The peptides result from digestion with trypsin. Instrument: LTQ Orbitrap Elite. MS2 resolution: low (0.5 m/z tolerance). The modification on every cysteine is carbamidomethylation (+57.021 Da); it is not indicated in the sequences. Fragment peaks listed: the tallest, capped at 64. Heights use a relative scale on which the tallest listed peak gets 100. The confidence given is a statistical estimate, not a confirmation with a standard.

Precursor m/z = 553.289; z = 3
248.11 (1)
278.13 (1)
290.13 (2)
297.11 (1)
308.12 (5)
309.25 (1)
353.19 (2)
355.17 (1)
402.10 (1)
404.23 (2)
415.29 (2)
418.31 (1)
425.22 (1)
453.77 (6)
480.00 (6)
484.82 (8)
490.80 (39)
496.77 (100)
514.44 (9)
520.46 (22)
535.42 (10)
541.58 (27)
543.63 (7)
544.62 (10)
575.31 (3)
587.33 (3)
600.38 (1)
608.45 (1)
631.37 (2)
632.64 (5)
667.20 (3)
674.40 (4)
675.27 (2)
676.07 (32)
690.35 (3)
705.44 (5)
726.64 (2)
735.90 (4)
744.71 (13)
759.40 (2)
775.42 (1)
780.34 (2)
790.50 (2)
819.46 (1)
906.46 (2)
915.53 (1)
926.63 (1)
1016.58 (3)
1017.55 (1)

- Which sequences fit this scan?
    VAHSDK(+4.03)PGSTSTASFR(+6.02) | 0.99

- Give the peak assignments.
  496.77  y14+++
490.80  y14-H2O+++
676.07  y13++
520.46  y15+++
744.71  y14++
514.44  y15-H2O+++
632.64  y12++
308.12  b3
674.40  y6
587.33  y5
1016.58  y10
675.27  y6 M+1
1017.55  y10 M+1